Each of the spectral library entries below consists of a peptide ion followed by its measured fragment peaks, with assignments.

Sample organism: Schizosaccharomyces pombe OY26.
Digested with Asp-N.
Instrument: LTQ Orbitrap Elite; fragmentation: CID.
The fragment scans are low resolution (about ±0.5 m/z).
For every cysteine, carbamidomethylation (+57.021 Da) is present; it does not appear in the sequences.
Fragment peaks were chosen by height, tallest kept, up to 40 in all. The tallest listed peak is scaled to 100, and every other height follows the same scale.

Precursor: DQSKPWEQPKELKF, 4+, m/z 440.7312
129.0	2	?
166.1	3	y1
216.1	3	a2
226.1	3	b2-H2O
227.0	4	b2-NH3
244.1	5	b2
310.7	2	?
324.8	5	?
381.2	3	?
395.8	3	?
403.2	2	?
406.1	4	?
408.0	11	?
410.4	16	?
412.8	12	?
477.5	9	y11(3+)
484.3	6	?
494.4	2	?
499.8	3	?
500.9	8	?
504.0	2	?
505.9	6	?
506.6	100	y12(3+)
507.9	2	?
509.9	15	y8(2+)
512.3	3	?
515.2	3	?
519.1	2	?
521.0	6	?
526.9	4	?
537.7	5	?
538.7	4	?
542.9	2	?
543.6	24	?
549.6	4	?
556.3	13	b5
569.0	3	?
602.8	3	y9(2+)
651.6	43	y10(2+)
676.9	3	?
Confidence in the match: 0.99

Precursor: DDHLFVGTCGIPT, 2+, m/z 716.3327
217.0	18	y2
471.1	3	?
489.2	6	?
594.4	5	?
599.2	7	?
600.4	3	?
608.3	5	?
628.2	6	b5
648.0	3	?
656.6	4	?
657.5	3	?
660.4	3	?
670.3	3	?
671.2	10	?
672.4	4	?
679.1	3	?
685.4	3	?
687.5	4	?
727.4	8	b6
751.5	3	?
767.8	3	?
779.2	4	?
784.5	4	b7
786.4	6	y8-H2O
788.7	3	?
794.8	3	?
796.8	4	?
800.3	3	?
804.5	6	y8
811.1	3	?
815.3	4	?
816.4	6	?
833.4	3	?
837.9	6	?
839.0	7	?
861.5	4	?
885.5	3	b8
1102.5	3	b10
1215.5	100	b11
1216.5	29	b11 isotope
Confidence in the match: 0.99

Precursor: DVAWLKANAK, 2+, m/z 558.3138
187.0	24	a2
215.0	18	b2
229.1	12	?
258.1	10	a3
286.2	12	b3
403.3	21	y4
407.3	5	?
415.9	39	y7(2+)
426.2	17	?
427.2	13	?
444.3	6	a4
451.4	100	y8(2+)
472.2	12	b4
490.8	9	?
499.7	22	?
501.0	46	y9(2+)
513.4	9	y5-H2O
514.3	5	?
526.2	6	?
531.3	43	y5
532.3	11	y5 isotope
572.3	19	?
585.4	9	b5
586.4	8	?
594.0	9	?
602.4	16	?
624.0	6	?
626.5	11	?
631.2	6	?
644.5	73	y6
645.5	24	y6 isotope
659.6	5	?
770.3	8	?
830.5	28	y7
831.5	14	y7 isotope
869.4	35	?
884.5	5	y8-NH3
901.5	25	y8
902.6	11	y8 isotope
998.5	7	?
Confidence in the match: 0.99

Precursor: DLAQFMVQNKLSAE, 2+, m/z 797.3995
306.1	16	y3
575.3	21	b5
579.8	17	?
588.5	29	b10(2+)
623.3	21	?
645.1	28	b11(2+)
648.0	18	y11(2+)
650.4	41	?
658.8	65	?
661.5	38	y6
674.5	22	y12-H2O(2+)
679.8	58	?
688.4	39	b6-H2O
689.1	42	?
706.4	38	b6
707.3	23	b6 isotope
715.4	100	?
724.3	50	?
748.5	22	?
772.4	38	y7-NH3
806.0	41	?
870.5	16	y8-H2O
873.0	17	?
886.2	16	?
887.3	31	?
888.4	41	y8
889.8	28	?
897.6	24	?
930.2	17	?
933.4	21	b8
935.1	24	?
964.5	17	?
1019.5	29	y9
1020.6	25	?
1047.4	16	?
1175.6	18	b10
1288.7	56	b11
1289.8	50	b11 isotope
1375.8	36	b12
1376.8	28	b12 isotope
Confidence in the match: 0.99